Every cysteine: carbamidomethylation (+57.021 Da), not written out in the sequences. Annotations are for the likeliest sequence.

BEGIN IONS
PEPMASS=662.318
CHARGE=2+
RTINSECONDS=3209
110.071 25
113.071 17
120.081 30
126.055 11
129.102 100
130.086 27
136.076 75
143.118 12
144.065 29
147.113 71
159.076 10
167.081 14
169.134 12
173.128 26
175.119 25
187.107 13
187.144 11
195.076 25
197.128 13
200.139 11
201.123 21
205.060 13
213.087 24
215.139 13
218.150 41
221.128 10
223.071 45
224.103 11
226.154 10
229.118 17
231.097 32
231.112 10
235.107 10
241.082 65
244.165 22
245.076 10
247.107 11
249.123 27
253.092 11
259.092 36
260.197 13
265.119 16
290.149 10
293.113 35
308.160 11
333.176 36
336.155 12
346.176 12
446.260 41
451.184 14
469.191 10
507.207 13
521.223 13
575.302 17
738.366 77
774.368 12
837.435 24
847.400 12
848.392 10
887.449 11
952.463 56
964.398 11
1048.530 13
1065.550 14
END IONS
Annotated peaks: 147.113: y(1) | 218.150: y(2) | 333.176: y(3) | 446.260: y(4) | 575.302: y(5) | 738.366: y(6) | 837.435: y(7) | 952.463: y(8) | 1065.550: y(9) | 259.092: b(2) | 129.102: y(1)-H2O | 130.086: y(1)-NH3 | 200.139: y(2)-H2O | 201.123: y(2)-NH3 | 241.082: b(2)-H2O | 469.191: b(4)-H2O | 144.065: a(1) | 231.097: a(2) | 229.118: internal-LD | 265.119: internal-YE-CO | 293.113: internal-YE | 507.207: internal-DVYE | 521.223: internal-YELD | 136.076: imm. Y
First choice: [+42.0106]-ESLDVYELDAK
Certainty: 0.99
Modified residues: acetylation on the N-terminus
Calculated mass: 1322.6242 Da
Intensity explained: 59%
Cleavages seen: 9 of 10
Protein match: Acid ceramidase (ASAH1, Q13510)

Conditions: Origin (species): Homo sapiens. Experimental condition: clinical group: histologically normal; time: adult; material: heart; extract: SDS-PAGE gel protein fractionation; method: gel fractionation, LTQ Orbitrap Elite; fraction: 15. Protein cleavage by trypsin. The technique used to fragment the peptides was HCD.